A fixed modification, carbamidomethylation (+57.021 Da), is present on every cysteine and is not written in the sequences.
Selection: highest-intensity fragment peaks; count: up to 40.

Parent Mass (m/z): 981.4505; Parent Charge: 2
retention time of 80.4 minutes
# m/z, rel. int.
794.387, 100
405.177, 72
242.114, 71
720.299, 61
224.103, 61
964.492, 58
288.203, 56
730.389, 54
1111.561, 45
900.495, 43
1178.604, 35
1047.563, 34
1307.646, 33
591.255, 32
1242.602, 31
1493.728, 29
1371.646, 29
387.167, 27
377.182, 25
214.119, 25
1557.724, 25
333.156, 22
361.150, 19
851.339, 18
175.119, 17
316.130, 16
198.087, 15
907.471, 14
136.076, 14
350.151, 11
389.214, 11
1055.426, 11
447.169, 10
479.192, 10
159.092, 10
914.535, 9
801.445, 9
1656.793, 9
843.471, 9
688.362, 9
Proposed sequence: [+26.0157]-NTYWEMFGLPM[+15.9949]FDLR
Confidence: 0.90
Intensity explained: 92%; Bond coverage: 10 of 14
Annotation:
mz,ion
136.08,Imm-Y
159.09,Imm-W
175.12,y1
214.12,a2
224.10,b2-H2O
242.11,b2
288.20,y2
316.13,internal WE
350.15,internal YW
377.18,a3
387.17,b3-H2O
405.18,b3
447.17,internal WEM
479.19,internal YWE
591.26,b4
720.30,b5
730.39,y6-CH4SO
794.39,y6
843.47,y7-CH4SO
851.34,b6
900.50,y8-CH4SO
907.47,y7
964.49,y8
1047.56,y9-CH4SO
1055.43,b8
1111.56,y9
1178.60,y10-CH4SO
1242.60,y10
1307.65,y11-CH4SO
1371.65,y11
1493.73,y12-CH4SO
1557.72,y12
1656.79,y13-CH4SO

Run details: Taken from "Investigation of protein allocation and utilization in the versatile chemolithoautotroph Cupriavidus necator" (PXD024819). Sample from Cupriavidus necator H16. Bead-beating lysis in urea/TEAB, DTT reduction, chloroacetamide alkylation, Lys-C and trypsin digestion, SPE cleanup; nanoLC C18 (50 cm) 90 min gradient on Q Exactive HF, data-dependent top-8 acquisition, label-free. Digestion protease: trypsin. Precursors were fragmented using HCD; instrument: Q Exactive HF.